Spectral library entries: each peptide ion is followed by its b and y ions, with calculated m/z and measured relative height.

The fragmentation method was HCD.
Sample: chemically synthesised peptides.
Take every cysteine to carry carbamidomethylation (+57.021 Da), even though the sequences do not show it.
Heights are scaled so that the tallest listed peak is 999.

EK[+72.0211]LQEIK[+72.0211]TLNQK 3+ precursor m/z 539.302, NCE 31
138.089 <6> y2^2
147.113 <165> y1
195.111 <1> y3^2
275.171 <100> y2
286.158 <56> b4^2
302.177 <109> y5^2
330.166 <281> b2
350.679 <25> b5^2
389.214 <447> y3
402.235 <193> y6^2
407.221 <1> b6^2
443.250 <279> b3
458.777 <55> y7^2
502.298 <365> y4
507.279 <43> b7^2
557.803 <12> b8^2
571.309 <202> b4
587.327 <18> y9^2
603.346 <999> y5
614.345 <16> b9^2
671.367 <2> b10^2
700.351 <446> b5
803.462 <718> y6
813.435 <211> b6
916.546 <33> y7
1013.551 <12> b7
1045.589 <25> y8
1114.599 <2> b8

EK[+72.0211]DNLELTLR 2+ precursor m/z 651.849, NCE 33
175.119 <408> y1
288.203 <207> y2
330.166 <103> b2
389.251 <297> y3
502.335 <496> y4
631.377 <577> y5
744.461 <312> y6
858.504 <306> y7
973.531 <999> y8

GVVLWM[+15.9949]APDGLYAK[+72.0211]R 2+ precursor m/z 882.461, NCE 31
157.097 <193> b2
175.119 <281> y1
256.166 <751> b3
369.250 <223> b4
375.235 <126> y2
446.272 <106> y3
496.264 <45> y8^2
531.783 <38> y9^2
555.329 <135> b5
605.300 <35> y10^2
609.336 <142> y4
698.340 <74> y11^2
702.364 <113> b6
722.420 <16> y5
773.401 <91> b7
779.441 <359> y6
804.416 <24> y13^2
870.454 <2> b8
894.468 <67> y7
985.481 <5> b9
991.521 <999> y8
1042.503 <30> b10
1062.558 <557> y9
1209.593 <439> y10
1395.673 <153> y11
1508.757 <6> y12
1589.803 <9> b14
1607.825 <4> y13

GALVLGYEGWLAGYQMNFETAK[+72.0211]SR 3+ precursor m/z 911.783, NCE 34
175.119 <572> y1
242.150 <999> b3
262.151 <281> y2
341.218 <390> b4
454.302 <66> b5
462.267 <195> y3
533.304 <333> y4
634.352 <591> y5
763.394 <611> y6
910.463 <539> y7
1024.506 <656> y8
1046.531 <80> b10
1155.546 <739> y9
1283.605 <260> y10
1446.668 <59> y11
1503.690 <450> y12
1574.727 <268> y13
1687.811 <131> y14

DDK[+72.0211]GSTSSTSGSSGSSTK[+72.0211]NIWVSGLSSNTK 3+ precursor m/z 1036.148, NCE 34
147.113 <474> y1
431.177 <295> b3
488.199 <145> b4
536.267 <299> y5
575.231 <170> b5
706.373 <310> y7
793.405 <999> y8
847.441 <230> y15^2
892.473 <505> y9
1078.553 <550> y10

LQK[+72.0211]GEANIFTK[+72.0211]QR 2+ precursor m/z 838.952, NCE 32
175.119 <526> y1
242.150 <783> b2
303.178 <262> y2
442.266 <473> b3
499.287 <112> b4
503.294 <252> y3
604.341 <777> y4
618.323 <18> y10^2
628.330 <38> b5
687.867 <80> b11^2
699.367 <94> b6
718.381 <214> y11^2
751.410 <649> y5
813.410 <19> b7
864.494 <282> y6
926.494 <26> b8
978.537 <349> y7
1049.574 <615> y8
1178.616 <263> y9
1235.638 <999> y10
1435.754 <670> y11

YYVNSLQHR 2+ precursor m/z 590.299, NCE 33
175.119 <203> y1
312.178 <116> y2
327.134 <499> b2
377.701 <64> y6^2
426.202 <52> b3
427.236 <95> y7^2
440.236 <120> y3
508.767 <67> y8^2
553.320 <119> y4
640.353 <345> y5
754.395 <850> y6
853.464 <999> y7
1016.527 <184> y8

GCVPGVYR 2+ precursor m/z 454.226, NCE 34
175.119 <303> y1
218.059 <395> b2
296.166 <112> y5^2
317.128 <11> b3
338.182 <36> y2
414.181 <10> b4
437.251 <43> y3
494.272 <120> y4
591.325 <999> y5
690.393 <102> y6

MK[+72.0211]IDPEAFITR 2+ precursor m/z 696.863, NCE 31
175.119 <50> y1
276.167 <23> y2
332.164 <687> b2
389.251 <28> y3
417.229 <84> y7^2
445.248 <125> b3
536.319 <39> y4
559.284 <3> b9^2
560.275 <44> b4
607.356 <111> y5
631.343 <12> y10^2
736.399 <35> y6
833.452 <999> y7
857.407 <3> b7
948.479 <507> y8
1004.476 <2> b8
1061.563 <418> y9
1261.679 <3> y10

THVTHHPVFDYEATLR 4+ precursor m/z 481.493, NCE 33
175.119 <419> y1
195.129 <25> y3^2
239.114 <827> b2
288.203 <96> y2
288.648 <19> b5^2
338.182 <400> b3
357.178 <138> b6^2
389.251 <309> y3
434.214 <14> y7^2
439.230 <146> b4
445.547 <13> b11^3
449.895 <113> y11^3
460.288 <999> y4
488.562 <23> b12^3
495.581 <111> y12^3
529.263 <59> y13^3
557.282 <279> y9^2
562.286 <183> y14^3
576.289 <314> b5
589.330 <101> y5
605.809 <929> y10^2
607.973 <33> y15^3
674.338 <145> y11^2
713.348 <146> b6
793.392 <20> y13^2
1113.557 <102> y9
1210.610 <132> y10